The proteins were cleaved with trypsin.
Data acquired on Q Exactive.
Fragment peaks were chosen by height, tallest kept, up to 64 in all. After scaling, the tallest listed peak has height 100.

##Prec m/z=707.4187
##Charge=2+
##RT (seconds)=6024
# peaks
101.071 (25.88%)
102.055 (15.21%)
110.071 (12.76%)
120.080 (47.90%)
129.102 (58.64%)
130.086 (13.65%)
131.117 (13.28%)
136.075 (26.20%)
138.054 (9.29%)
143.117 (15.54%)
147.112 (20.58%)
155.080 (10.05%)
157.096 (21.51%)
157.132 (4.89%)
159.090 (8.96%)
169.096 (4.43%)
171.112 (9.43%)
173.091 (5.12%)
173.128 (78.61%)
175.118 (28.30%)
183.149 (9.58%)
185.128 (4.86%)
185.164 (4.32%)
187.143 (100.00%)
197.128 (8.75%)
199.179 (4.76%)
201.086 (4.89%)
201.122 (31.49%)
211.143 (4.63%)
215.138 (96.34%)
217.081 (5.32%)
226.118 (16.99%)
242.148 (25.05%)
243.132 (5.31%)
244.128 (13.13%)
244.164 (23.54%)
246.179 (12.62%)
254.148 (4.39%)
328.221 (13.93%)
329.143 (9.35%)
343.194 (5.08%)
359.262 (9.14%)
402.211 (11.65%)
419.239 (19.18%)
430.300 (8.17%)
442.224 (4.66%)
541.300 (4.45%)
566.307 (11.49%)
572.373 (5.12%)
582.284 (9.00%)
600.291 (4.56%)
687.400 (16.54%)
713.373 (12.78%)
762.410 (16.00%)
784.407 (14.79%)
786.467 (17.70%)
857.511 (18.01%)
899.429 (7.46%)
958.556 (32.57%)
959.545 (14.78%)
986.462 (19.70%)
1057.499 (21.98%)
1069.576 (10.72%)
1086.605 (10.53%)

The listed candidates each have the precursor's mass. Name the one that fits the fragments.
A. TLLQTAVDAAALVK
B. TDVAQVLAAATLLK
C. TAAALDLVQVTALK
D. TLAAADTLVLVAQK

Best fit: A
Counting the matched b and y ions gives 12 for A, 2 for B, 3 for C and 2 for D.

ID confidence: 99%
Fragment annotation: 101.071 Q immonium, 129.102 y1-H2O, 130.086 y1-NH3, 147.112 y1, 187.143 a2, 197.128 b2-H2O, 215.138 b2, 246.179 y2, 328.221 b3, 329.143 internal-DAAA, 343.194 internal-LQT, 359.262 y3, 430.300 y4, 572.373 y6, 687.400 y7, 786.467 y8, 857.511 y9, 958.556 y10, 1069.576 y11-NH3, 1086.605 y11